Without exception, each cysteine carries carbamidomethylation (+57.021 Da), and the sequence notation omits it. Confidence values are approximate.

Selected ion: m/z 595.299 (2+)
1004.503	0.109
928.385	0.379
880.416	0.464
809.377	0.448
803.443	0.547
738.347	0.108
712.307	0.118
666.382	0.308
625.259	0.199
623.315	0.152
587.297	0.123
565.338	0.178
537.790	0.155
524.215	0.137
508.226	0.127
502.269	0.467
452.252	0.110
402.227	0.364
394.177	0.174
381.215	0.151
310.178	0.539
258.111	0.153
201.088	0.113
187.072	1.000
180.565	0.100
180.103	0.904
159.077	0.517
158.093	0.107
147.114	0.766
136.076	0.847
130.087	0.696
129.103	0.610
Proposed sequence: DAAEHTLAAYK (confidence 99%)
Mods: none
Matched intensity: 79%
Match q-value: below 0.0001
Neutral mass: 1188.583 Da
Fragment ions: 129.103 (y1-H2O) | 130.087 (y1-NH3) | 136.076 (immonium Y) | 147.114 (y1) | 159.077 (a2) | 187.072 (b2) | 201.088 (internal AE) | 258.111 (b3) | 310.178 (y2) | 381.215 (y3) | 402.227 (y7 2+) | 452.252 (y4) | 502.269 (y9 2+) | 524.215 (b5) | 537.790 (y10 2+) | 565.338 (y5) | 625.259 (b6) | 666.382 (y6) | 738.347 (b7) | 803.443 (y7) | 809.377 (b8) | 880.416 (b9)

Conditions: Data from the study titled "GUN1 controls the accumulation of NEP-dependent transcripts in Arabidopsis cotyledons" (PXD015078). Sample species: Arabidopsis thaliana. Sample details: strain: Col-0; genotype: wild type; material: seedlings (cotyledons); treatment: none (no lincomycin); time: 6 days after sowing; extract: soluble protein fraction. The peptides come from proteins digested with trypsin. The peptides were measured on Q Exactive.